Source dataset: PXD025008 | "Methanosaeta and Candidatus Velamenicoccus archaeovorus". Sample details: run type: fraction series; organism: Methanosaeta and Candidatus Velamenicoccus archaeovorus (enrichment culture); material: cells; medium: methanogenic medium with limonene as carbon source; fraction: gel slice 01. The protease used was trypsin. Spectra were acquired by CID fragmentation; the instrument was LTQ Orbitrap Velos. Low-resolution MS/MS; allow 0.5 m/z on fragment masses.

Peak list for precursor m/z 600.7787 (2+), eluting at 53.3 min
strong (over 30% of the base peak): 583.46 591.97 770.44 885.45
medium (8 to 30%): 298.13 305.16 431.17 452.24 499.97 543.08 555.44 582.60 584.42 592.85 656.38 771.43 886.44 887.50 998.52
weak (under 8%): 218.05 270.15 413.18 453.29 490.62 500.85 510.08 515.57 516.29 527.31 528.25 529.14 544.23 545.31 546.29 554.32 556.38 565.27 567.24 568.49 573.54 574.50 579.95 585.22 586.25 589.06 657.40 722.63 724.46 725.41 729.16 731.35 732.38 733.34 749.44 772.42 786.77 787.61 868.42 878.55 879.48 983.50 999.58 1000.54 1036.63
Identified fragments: 305.16 y3, 452.24 y4, 656.38 y6, 770.44 y7, 885.45 y8, 998.52 y9, 499.97 y9^2+, 431.17 b4, 749.44 b7, 983.50 b9, 298.13 b3-H2O, 413.18 b4-H2O, 527.31 b5-H2O, 528.25 b5-NH3, 731.35 b7-H2O, 732.38 b7-NH3, 591.97 prec-H2O^2+, 453.29 y4 isotope, 657.40 y6 isotope, 771.43 y7 isotope, 886.44 y8 isotope, 999.58 y9 isotope
Matches: {"N(deam)SLDNGFFSAK": "very likely"}
Calculated monoisotopic mass: 1199.5459 Da | Intensity explained: 60% | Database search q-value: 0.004 | Order not shown by the fragments: N1-S2, G6-F7, A10-K11